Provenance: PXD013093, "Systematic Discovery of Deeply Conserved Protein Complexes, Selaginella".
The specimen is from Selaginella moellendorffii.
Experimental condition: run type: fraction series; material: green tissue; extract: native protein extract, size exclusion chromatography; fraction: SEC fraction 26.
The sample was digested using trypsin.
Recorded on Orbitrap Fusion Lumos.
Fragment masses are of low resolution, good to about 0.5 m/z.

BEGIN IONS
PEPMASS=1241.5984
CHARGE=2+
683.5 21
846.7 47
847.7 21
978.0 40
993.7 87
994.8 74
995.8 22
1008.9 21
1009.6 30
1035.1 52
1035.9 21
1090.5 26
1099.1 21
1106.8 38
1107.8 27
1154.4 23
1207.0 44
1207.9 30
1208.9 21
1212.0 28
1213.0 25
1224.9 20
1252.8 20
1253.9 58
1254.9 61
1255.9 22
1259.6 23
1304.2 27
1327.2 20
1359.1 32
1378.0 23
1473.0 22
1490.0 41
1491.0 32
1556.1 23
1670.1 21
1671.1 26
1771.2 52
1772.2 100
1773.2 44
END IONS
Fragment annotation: 683.5: y6, 846.7: y7 +Y, 993.7: y8 +F, 1106.8: y9 +I, 1253.9: y10 +F, 1670.1: y14, 1771.2: y15 +T, 1490.0: b14, 1473.0: b14-NH3, 847.7: y7 iso1, 1107.8: y9 iso1, 1491.0: b14 iso1, 1671.1: y14 iso1
Putative peptide: TGQQPSITDDSVFIFYYSQSAK [90%]
Formula: C112H164N26O38; Monoisotopic mass: 2481.1700 Da; Measured neutral mass: 2481.182 Da